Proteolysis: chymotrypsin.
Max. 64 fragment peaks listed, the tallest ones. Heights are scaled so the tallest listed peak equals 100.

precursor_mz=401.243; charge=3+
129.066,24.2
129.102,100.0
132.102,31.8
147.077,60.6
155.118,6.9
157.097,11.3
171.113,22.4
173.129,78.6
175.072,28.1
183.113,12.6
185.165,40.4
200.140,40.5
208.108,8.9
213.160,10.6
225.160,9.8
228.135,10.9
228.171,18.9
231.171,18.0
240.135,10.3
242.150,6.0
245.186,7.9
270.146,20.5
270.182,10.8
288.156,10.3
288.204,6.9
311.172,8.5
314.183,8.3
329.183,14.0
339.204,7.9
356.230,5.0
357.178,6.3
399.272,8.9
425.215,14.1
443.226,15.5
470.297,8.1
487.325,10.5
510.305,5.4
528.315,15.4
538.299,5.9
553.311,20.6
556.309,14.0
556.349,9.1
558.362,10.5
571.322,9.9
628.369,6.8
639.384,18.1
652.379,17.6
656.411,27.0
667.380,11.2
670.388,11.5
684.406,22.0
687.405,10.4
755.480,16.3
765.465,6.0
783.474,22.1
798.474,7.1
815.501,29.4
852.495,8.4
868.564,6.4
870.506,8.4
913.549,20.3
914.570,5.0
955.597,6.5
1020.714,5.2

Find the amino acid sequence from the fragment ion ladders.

The 3+ precursor at m/z 401.243 corresponds to a neutral mass of 1200.707 Da.

y series, C-terminal residue first, counted from water plus a proton (19.018):
y1 132.102: +113.084 = L/I
y2 245.186: +113.084 = L/I
y4 487.325: +242.139 = a mass that would fit E + L/I, or K + N
y5 558.362: +71.037 = A
y6 687.405: +129.043 = E
y7 815.501: +128.096 = K
y8 914.570: +99.069 = V
MH+ minus the last y ion: 287.14 = a mass that would fit M + R, or T + W

b ions read from the N-terminal end; the starting point is a proton (1.007):
b2 175.072: +174.065 = possibly S + S
b3 288.156: +113.084 = L/I

That gives <174.065>LVKEA<242.139>LL; these steps do not settle the rest. Read L as L or I.

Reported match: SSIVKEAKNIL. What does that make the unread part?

- SS: calculated 174.064, observed 174.065
- KN: calculated 242.138, observed 242.139
Whole peptide: calculated 1200.708 Da, measured 1200.707.

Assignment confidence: 99%
Ion assignments: 132.102 = y1, 147.077 = a2, 175.072 = b2, 245.186 = y2, 270.146 = b3-H2O, 288.156 = b3, 311.172 = internal-KEA-H2O, 314.183 = internal-AKN, 329.183 = internal-KEA, 356.230 = internal-KNI, 443.226 = internal-EAKN, 470.297 = y4-NH3, 487.325 = y4, 558.362 = y5, 687.405 = y6, 798.474 = y7-NH3, 815.501 = y7, 914.570 = y8